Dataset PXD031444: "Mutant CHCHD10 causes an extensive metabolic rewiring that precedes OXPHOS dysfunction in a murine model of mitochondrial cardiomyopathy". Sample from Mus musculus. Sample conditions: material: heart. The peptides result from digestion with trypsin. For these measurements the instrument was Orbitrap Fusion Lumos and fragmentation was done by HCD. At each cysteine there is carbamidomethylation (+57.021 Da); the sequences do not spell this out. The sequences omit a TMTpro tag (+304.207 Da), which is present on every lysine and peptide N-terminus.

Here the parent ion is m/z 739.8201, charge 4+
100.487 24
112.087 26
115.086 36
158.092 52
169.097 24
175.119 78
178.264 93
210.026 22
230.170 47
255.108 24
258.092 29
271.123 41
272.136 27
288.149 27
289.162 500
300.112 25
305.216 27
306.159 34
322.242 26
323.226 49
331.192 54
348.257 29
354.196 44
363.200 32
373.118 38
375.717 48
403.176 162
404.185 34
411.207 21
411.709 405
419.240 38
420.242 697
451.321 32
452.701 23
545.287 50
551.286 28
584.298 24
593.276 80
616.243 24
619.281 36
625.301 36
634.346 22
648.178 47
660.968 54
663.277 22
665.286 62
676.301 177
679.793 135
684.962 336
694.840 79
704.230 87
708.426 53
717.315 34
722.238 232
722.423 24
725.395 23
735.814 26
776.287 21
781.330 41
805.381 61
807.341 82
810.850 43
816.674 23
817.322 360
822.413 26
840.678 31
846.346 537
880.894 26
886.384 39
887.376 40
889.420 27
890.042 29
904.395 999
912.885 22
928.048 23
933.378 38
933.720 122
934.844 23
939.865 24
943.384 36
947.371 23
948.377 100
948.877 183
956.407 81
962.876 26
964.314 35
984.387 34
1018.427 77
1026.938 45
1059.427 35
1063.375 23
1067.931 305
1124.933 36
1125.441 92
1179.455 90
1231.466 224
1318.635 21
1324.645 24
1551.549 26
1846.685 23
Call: DMRDPAVCRPCDCDPMGSQDGGR (99%)
Modified residues: only the fixed ones | Mass error: +1.3 ppm | Intensity explained: 65% | Species: Mus musculus
Identified fragments: y9 904.395, b1 420.242, y22+++ 846.346, y3 289.162, b4++ 411.709, b14+++ 684.962, y19++ 1067.931, y7 676.301, internal-MRD 403.176, y20++ 1125.441, y11 1179.455, y8 807.341, b12+++ 593.276, b9-NH3++ 694.840, y1 175.119, b14-NH3++ 1018.427, b4-NH3 805.381, y1-NH3 158.092, b7++ 545.287, internal-PCDCD 648.178, b14++ 1026.938, b3++ 354.196, y9-NH3 887.376, y9-H2O 886.384, internal-PCD 373.118, y6 619.281, b8++ 625.301, y19-NH3++ 1059.427, y4 404.185, b15+++ 717.315, internal-PC 258.092, b20+++ 890.042, b2 551.286, y3-NH3 272.136, internal-MR 288.149, tag ion 305.216, b4 822.413, b12-NH3++ 880.894, imm R-NH3 112.087, internal-PMGSQD 616.243, internal-PA 169.097, internal-PAVCR 584.298, b22+++ 928.048, y9++ 452.701, y14++ 776.287